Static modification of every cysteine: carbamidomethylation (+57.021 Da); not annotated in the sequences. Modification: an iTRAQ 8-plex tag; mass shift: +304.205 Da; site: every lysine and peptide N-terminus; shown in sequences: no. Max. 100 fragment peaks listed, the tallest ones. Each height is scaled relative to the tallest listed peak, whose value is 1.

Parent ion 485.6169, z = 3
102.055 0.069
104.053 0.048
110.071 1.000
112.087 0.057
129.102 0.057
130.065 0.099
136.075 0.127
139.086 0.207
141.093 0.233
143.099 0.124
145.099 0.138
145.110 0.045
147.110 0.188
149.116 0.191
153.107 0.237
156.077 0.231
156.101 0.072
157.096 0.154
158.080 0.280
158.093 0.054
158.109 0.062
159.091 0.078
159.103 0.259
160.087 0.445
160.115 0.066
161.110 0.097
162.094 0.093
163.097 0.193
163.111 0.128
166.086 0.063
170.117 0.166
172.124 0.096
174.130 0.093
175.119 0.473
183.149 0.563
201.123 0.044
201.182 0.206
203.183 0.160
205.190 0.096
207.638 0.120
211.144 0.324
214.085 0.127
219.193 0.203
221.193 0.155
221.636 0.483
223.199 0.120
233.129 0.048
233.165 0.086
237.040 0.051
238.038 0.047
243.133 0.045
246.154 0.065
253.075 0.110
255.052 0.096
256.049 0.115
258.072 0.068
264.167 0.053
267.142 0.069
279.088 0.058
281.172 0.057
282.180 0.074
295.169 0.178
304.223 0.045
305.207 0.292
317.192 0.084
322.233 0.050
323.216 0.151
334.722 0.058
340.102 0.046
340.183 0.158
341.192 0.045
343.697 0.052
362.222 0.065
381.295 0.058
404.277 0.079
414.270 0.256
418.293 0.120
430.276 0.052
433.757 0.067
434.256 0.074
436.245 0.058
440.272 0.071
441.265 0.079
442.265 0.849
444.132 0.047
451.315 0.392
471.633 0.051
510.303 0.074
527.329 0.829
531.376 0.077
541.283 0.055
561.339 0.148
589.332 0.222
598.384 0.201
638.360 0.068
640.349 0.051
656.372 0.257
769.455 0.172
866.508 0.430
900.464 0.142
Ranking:
  HFPLEPLAAR [high, 99%]
Modifications: only the fixed ones; Elemental formula: C61[13C]7H107N18[15N]O16; Monoisotopic mass: 1453.8348 Da; Bond coverage: 9 of 9; Protein: Xanthine dehydrogenase (C7M84_013571, A0A3R7NW33); Protein's organism: Penaeus vannamei; Observed mass: 1453.829 Da; Residues the ladder does not order: none
Annotated peaks:
y1 175.119
y2 246.154
y3 317.192
y4 430.276
y5 527.329
y5^2+ 264.167
y6 656.372
y7 769.455
y8 866.508
y8^2+ 433.757
b1 442.265
b1^2+ 221.636
b2 589.332
b2^2+ 295.169
b3^2+ 343.697
y1-NH3 158.093
y5-NH3 510.303
y6-H2O 638.360
a1 414.270
a2 561.339
int PLA 282.180
int PLE 340.183
imm E 102.055
imm H 110.071
imm R-NH3 112.087
y8^2+ isotope 434.256

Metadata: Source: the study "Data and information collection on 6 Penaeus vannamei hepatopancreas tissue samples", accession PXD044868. Source organism: Penaeus vannamei. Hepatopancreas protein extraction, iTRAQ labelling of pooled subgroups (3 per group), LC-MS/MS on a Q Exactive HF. Sample details: material: hepatopancreas; treatment: white spot syndrome virus infection; time: 12 h post infection. The proteins were cleaved with trypsin. MS instrument: Q Exactive HF.